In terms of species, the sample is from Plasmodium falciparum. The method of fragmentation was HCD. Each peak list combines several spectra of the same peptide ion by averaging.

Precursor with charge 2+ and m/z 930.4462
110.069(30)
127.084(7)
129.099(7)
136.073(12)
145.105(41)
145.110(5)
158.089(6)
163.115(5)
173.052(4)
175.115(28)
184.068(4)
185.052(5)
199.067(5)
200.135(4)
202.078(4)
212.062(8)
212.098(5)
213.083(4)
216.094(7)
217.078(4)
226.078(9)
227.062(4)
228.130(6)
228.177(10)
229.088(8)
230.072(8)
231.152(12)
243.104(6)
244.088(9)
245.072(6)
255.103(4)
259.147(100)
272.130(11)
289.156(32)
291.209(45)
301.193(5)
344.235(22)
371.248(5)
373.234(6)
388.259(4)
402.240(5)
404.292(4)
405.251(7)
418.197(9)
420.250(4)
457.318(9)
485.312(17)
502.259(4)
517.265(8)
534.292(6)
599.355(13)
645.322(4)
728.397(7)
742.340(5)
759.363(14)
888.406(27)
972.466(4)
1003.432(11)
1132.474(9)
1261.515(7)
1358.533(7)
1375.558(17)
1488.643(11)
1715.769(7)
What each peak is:
- b_1, 259.147
- y_2, 289.156
- y_1, 175.115
- y_7, 888.406
- a_2, 344.235
- y_11, 1375.558
- b_3, 485.312
- y_6, 759.363
- b_4, 599.355
- a_1, 231.152
- y_8, 1003.432
- y_12, 1488.643
- y_2-NH3, 272.130
- y_9, 1132.474
- internal NE, 244.088
- internal NE-H2O, 226.078
- a_3, 457.318
- y_3, 418.197
- y_4, 517.265
- y_10, 1261.515
- internal NE-CO, 216.094
- y_11-NH3, 1358.533
- b_5, 728.397
- internal ED, 245.072
- internal NQ, 243.104
- internal LN, 228.130
- y_1-NH3, 158.089
- y_6-NH3, 742.340
- cleaved tag, 145.110
- y_5, 645.322
- internal ED-CO, 217.078
- internal LN-CO, 200.135
- b_7, 972.466
- internal ED-H2O, 227.062
ID: (itraq4)-NILNEEDENQVENR 99%
PTMs: an iTRAQ 4-plex tag on the N-terminus
Chemical formula: C72[13C]3H122N23[15N]O31
Theoretical neutral mass: 1858.8779 Da
Backbone bonds with an ion: 13 of 13
Order taken from the database: none